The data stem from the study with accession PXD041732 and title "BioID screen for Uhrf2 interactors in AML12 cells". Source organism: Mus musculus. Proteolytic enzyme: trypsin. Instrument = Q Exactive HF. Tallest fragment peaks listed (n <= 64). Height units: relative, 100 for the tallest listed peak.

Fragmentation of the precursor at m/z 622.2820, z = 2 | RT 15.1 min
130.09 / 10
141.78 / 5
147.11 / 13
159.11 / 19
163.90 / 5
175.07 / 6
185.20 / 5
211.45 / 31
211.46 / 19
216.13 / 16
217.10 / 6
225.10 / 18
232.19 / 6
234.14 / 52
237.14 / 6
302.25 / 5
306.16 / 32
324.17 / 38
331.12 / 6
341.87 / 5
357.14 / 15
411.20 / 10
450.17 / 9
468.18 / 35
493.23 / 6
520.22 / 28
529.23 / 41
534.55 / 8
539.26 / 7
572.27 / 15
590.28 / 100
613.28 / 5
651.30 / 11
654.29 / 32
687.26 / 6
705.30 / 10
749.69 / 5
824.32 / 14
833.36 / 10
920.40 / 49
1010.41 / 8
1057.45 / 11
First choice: SVHSQDPSGDSK
Confidence: very strong, 99%
PTMs: none
Chemical formula: C49H78N16O22
Calculated mass: 1242.5477 Da
Precursor mass error: +1.4 ppm
Source protein: Transcriptional regulator Kaiso (Zbtb33, Q8BN78)
Protein positions: 569-580
Neutral mass: 1242.549 Da
Residues whose order the peaks leave open: S1-V2, S8-D10
Annotation:
130.09 / 10 "y1-17"
141.78 / 5 "?"
147.11 / 13 "y1"
159.11 / 19 "a2"
163.90 / 5 "?"
175.07 / 6 "?"
185.20 / 5 "?"
211.45 / 31 "?"
211.46 / 19 "?"
216.13 / 16 "y2-18"
217.10 / 6 "?"
225.10 / 18 "int(HS)"
232.19 / 6 "?"
234.14 / 52 "y2"
237.14 / 6 "int(VH)"
302.25 / 5 "?"
306.16 / 32 "b3-18"
324.17 / 38 "b3"
331.12 / 6 "int(SQD)"
341.87 / 5 "?"
357.14 / 15 "int(DPSG)"
411.20 / 10 "b4"
450.17 / 9 "?"
468.18 / 35 "int(HSQD)"
493.23 / 6 "y5"
520.22 / 28 "y10-18^2+"
529.23 / 41 "y10^2+"
534.55 / 8 "?"
539.26 / 7 "b5"
572.27 / 15 "y6-18"
590.28 / 100 "y6"
613.28 / 5 "precursor-18^2+"
651.30 / 11 "?"
654.29 / 32 "b6"
687.26 / 6 "?"
705.30 / 10 "y7"
749.69 / 5 "?"
824.32 / 14 "?"
833.36 / 10 "y8"
920.40 / 49 "y9"
1010.41 / 8 "b10"
1057.45 / 11 "y10"